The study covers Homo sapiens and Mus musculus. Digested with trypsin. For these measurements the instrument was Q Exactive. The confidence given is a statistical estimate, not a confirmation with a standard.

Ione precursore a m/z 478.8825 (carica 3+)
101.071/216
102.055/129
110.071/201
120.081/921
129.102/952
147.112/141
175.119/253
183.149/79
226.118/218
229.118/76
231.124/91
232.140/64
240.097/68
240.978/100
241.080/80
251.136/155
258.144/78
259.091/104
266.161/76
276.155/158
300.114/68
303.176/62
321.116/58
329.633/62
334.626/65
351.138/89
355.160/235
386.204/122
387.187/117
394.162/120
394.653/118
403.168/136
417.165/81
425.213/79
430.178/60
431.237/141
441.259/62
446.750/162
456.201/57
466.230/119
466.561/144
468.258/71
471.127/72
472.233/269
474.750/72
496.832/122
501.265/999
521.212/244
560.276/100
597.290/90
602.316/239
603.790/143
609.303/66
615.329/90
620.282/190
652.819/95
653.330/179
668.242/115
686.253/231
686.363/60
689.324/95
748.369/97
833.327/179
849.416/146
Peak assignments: 147.11 y1+ | 276.16 y2+ | 501.27 y4+ | 251.14 y4++ | 602.32 y5+ | 266.16 b2+ | 300.11 b5++ | 686.25 b6+ | 833.33 b7+ | 417.17 b7++ | 129.10 y1-H2O+ | 258.14 y2-H2O+ | 386.20 y3-H2O+ | 387.19 y3-NH3+ | 668.24 b6-H2O+ | 334.63 b6-H2O++ | 355.16 PQE internal | 471.13 HCDD internal | 101.07 imm(Q) | 102.06 imm(E) | 110.07 imm(H) | 120.08 imm(F)
Interpretation: KHCDDSFTPQEK
Estimated confidence: 0.99
Mods: none
Calculated monoisotopic mass: 1433.6245 Da
Precursor mass error: +0.8 ppm
Intensity explained: 54%
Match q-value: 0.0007
Source protein: Oxygen-dependent coproporphyrinogen-III oxidase, mitochondrial (CPOX, P36551)
Location: 371-382
Organism: Homo sapiens
Neutral mass: 1433.626 Da